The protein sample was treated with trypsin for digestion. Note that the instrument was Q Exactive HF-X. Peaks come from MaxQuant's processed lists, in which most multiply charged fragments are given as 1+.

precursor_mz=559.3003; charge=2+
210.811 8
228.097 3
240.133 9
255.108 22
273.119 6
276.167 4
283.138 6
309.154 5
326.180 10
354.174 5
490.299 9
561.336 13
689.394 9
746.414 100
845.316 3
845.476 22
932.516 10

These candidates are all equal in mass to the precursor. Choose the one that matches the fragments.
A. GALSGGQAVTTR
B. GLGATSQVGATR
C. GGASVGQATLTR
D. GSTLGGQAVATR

C.

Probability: 99%
Peaks accounted for: y7 746.414 | b4-H2O 255.108 | y5 561.336 | y9 932.516 | y4 490.299 | y6 689.394 | b4 273.119 | b5-H2O 354.174 | y2 276.167